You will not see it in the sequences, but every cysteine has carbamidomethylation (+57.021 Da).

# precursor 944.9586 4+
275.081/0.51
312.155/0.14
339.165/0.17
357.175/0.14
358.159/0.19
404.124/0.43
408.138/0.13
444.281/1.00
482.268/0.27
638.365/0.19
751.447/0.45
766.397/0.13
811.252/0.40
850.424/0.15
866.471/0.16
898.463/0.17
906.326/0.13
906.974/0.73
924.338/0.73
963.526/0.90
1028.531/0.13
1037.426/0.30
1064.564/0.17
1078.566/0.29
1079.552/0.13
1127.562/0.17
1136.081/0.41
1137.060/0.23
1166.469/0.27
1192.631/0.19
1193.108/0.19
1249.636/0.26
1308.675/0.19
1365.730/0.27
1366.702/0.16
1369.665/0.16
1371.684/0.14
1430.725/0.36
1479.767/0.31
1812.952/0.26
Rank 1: NCEYDELIEINLDTLEPHVNGPFTPDLGHPISK [almost certain]
Modified residues: only the fixed ones | Molecular formula: C167H254N42O56S | Calculated mass: 3775.8040 Da | Explained intensity: 84% | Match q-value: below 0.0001 | Measured neutral mass: 3775.805 Da
Marked peaks:
275.081/0.51 = b2
312.155/0.14 = none
339.165/0.17 = internal EIN-18
357.175/0.14 = internal EIN
358.159/0.19 = internal DEL
404.124/0.43 = b3
408.138/0.13 = internal EYD
444.281/1.00 = y4
482.268/0.27 = y9^2+
638.365/0.19 = y6
751.447/0.45 = y7
766.397/0.13 = none
811.252/0.40 = b6
850.424/0.15 = none
866.471/0.16 = y8
898.463/0.17 = y17-17^2+
906.326/0.13 = b7-18
906.974/0.73 = y17^2+
924.338/0.73 = b7
963.526/0.90 = y9
1028.531/0.13 = none
1037.426/0.30 = b8
1064.564/0.17 = y10
1078.566/0.29 = y20^2+
1079.552/0.13 = none
1127.562/0.17 = y21-17^2+
1136.081/0.41 = y21^2+
1137.060/0.23 = none
1166.469/0.27 = b9
1192.631/0.19 = y22^2+
1193.108/0.19 = none
1249.636/0.26 = y23^2+
1308.675/0.19 = y12
1365.730/0.27 = y13
1366.702/0.16 = none
1369.665/0.16 = none
1371.684/0.14 = none
1430.725/0.36 = none
1479.767/0.31 = y14
1812.952/0.26 = y17

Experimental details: The sample was obtained from Drosophila melanogaster. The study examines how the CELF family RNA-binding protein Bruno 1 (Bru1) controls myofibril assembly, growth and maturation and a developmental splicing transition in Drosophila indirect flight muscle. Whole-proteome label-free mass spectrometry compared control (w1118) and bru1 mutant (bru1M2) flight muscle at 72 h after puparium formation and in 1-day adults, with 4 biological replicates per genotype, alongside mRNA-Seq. The sample: material: flight muscle. The digesting enzyme was trypsin. Fragmentation was carried out by HCD, with Q Exactive HF as the instrument.